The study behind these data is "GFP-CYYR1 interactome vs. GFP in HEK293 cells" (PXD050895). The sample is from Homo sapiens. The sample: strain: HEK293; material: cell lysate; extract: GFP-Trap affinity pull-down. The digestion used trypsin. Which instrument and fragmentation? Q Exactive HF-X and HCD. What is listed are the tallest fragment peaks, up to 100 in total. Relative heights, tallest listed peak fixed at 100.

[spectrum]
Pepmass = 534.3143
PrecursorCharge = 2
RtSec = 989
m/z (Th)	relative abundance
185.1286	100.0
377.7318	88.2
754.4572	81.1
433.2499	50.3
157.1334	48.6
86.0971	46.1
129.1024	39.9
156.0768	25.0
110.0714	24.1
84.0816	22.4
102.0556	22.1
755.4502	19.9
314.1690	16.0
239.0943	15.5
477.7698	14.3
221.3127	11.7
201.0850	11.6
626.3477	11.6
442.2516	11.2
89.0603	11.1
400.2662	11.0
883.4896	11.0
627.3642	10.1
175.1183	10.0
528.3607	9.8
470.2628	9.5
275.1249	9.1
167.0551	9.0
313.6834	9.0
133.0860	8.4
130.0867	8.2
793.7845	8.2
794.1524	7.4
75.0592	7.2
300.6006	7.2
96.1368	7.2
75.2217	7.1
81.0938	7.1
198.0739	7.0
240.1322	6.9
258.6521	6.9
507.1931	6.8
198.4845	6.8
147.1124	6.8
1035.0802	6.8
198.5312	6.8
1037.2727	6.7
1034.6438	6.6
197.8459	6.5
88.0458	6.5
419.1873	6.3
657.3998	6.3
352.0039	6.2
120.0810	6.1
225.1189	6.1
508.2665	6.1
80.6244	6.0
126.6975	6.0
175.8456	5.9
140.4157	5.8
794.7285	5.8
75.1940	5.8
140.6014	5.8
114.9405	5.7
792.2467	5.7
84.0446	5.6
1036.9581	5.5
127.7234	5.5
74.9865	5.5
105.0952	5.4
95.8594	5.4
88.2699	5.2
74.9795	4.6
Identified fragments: 84.0446 is imm(E-H2O), 84.0816 is imm(K-NH3), 86.0971 is imm(L/I), 102.0556 is imm(E), 129.1024 is y1-H2O, 130.0867 is y1-NH3, 147.1124 is y1, 157.1334 is a2, 185.1286 is b2, 201.0850 is int AE, 314.1690 is b3, 377.7318 is y6++, 400.2662 is y3, 433.2499 is y7-H2O++, 442.2516 is y7++, 477.7698 is y8++, 528.3607 is y4, 657.3998 is y5, 754.4572 is y6, 883.4896 is y7
Candidate: LAEPEKPRK (confidence 99%)
Formula: C47H82N14O14
Mass error: +0.5 ppm
Backbone bonds with an ion: 7 of 8
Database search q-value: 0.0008
Source protein: E3 ubiquitin-protein ligase makorin-2 (MKRN2, Q9H000)
Position in protein: 354-362
Residues the ladder does not order: P7-R8